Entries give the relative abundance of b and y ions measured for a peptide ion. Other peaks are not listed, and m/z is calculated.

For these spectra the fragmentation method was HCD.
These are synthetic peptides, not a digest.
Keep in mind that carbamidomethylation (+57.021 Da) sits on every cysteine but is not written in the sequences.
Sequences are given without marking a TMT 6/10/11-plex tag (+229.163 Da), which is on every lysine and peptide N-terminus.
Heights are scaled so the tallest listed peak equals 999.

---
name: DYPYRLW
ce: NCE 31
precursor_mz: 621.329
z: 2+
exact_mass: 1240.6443
mzs: [205.097, 318.181, 345.197, 449.235, 462.742, 474.282, 508.260, 519.284, 605.313, 637.346, 734.398, 768.377, 897.462]
intensities: [150, 100, 480, 20, 619, 20, 430, 190, 40, 20, 290, 170, 999]
assignment: ["y1", "y2", "b1", "y6(2+)", "b5(2+)", "y3", "b2", "b6(2+)", "b3", "y4", "y5", "b4", "y6"]

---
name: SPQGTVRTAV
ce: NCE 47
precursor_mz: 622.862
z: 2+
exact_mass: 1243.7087
mzs: [118.086, 189.123, 290.171, 317.202, 414.255, 446.272, 478.280, 528.804, 542.314, 545.341, 564.322, 599.335, 646.388, 700.383, 703.410, 799.451, 831.468, 928.521]
intensities: [90, 120, 40, 999, 60, 140, 70, 20, 310, 80, 30, 350, 30, 380, 120, 110, 90, 240]
assignment: ["y1", "y2", "y3", "b1", "b2", "y4", "b7(2+)", "b8(2+)", "b3", "y5", "b9(2+)", "b4", "y6", "b5", "y7", "b6", "y8", "y9"]

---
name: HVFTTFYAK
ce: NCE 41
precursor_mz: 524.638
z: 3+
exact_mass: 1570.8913
mzs: [184.118, 233.652, 307.187, 357.710, 367.229, 376.276, 447.313, 466.298, 610.376, 613.366, 714.414, 757.445, 815.461, 858.492]
intensities: [40, 70, 90, 30, 999, 519, 929, 869, 509, 250, 100, 100, 50, 30]
assignment: ["b1(2+)", "b2(2+)", "b3(2+)", "b4(2+)", "b1", "y1", "y2", "b2", "y3", "b3", "b4", "y4", "b5", "y5"]

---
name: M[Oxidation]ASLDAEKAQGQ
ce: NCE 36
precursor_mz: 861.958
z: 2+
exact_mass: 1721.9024
mzs: [147.076, 332.156, 377.206, 448.243, 535.275, 648.359, 660.865, 696.384, 760.451, 763.386, 788.924, 834.423, 889.494, 960.531, 963.465, 1075.558, 1188.642, 1275.674, 1346.711]
intensities: [38, 38, 269, 115, 115, 38, 115, 115, 653, 192, 77, 38, 230, 999, 77, 346, 307, 307, 423]
assignment: ["y1", "y3", "b1", "b2", "b3", "b4", "b8(2+)", "b9(2+)", "y5", "b5", "b11(2+)", "b6", "y6", "y7", "b7", "y8", "y9", "y10", "y11"]

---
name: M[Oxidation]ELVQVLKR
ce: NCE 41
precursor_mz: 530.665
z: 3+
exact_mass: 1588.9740
mzs: [175.119, 266.692, 323.234, 372.768, 377.206, 436.798, 486.332, 506.248, 542.874, 607.395, 619.332, 645.461, 718.401, 744.529, 846.459, 872.588, 971.656]
intensities: [999, 85, 102, 51, 51, 85, 305, 288, 423, 660, 288, 119, 254, 119, 68, 288, 169]
assignment: ["y1", "y2(2+)", "y3(2+)", "y4(2+)", "b1", "y5(2+)", "y6(2+)", "b2", "y7(2+)", "y8(2+)", "b3", "y3", "b4", "y4", "b5", "y5", "y6"]

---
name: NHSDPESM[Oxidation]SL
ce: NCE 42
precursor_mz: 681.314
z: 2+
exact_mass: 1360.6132
mzs: [110.071, 132.102, 219.134, 344.213, 366.169, 390.696, 455.217, 481.272, 498.733, 568.304, 683.331, 909.426, 996.458]
intensities: [40, 50, 90, 190, 30, 70, 120, 170, 100, 130, 999, 100, 30]
assignment: ["imm(H)", "y1", "y2", "b1", "y3", "b5(2+)", "b6(2+)", "b2", "b7(2+)", "b3", "b4", "b6", "b7"]